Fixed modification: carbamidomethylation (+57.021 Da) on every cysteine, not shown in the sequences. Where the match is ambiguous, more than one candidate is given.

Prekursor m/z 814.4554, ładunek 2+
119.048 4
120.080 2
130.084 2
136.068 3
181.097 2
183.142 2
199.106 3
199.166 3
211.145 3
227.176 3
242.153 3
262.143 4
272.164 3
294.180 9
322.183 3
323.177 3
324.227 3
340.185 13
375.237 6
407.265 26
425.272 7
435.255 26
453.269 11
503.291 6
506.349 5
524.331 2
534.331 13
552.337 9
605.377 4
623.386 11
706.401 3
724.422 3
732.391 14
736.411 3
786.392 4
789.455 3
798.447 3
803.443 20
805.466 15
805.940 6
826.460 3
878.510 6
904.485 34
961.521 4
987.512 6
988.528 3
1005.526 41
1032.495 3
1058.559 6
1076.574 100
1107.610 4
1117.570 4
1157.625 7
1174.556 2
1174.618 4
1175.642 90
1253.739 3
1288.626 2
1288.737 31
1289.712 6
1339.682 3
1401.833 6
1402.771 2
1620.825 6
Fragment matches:
- 1076.574: y10
- 1175.642: y11
- 1005.526: y9
- 904.485: y8
- 1288.737: y12
- 435.255: b4-H2O
- 803.443: y7
- 732.391: y6
- 340.185: b3
- 534.331: b5-H2O
- 453.269: b4
- 623.386: b6
- 552.337: b5
- 1157.625: y11-H2O
- 503.291: y4
- 1058.559: y10-H2O
- 987.512: y9-H2O
- 1401.833: y13
- 375.237: y3
- 805.940: prec-NH3(2+)
- 878.510: b9-H2O
- 605.377: b6-H2O
- 1107.610: b11-H2O
- 706.401: b7-H2O
- 199.106: a2
- 211.145: internal PL
- 227.176: internal LI
- 324.227: internal PLI
- 724.422: b7
Assignment: EPLIVATTATQQLSR
Confidence: 99%
Formula: C70H122N20O24
Monoisotopic mass: 1626.8941 Da
Backbone bonds with an ion: 10 of 14

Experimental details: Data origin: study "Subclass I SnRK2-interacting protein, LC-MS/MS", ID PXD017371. In terms of species, the sample is from Arabidopsis thaliana. The peptides come from proteins digested with trypsin. The peptides were measured on TripleTOF 5600.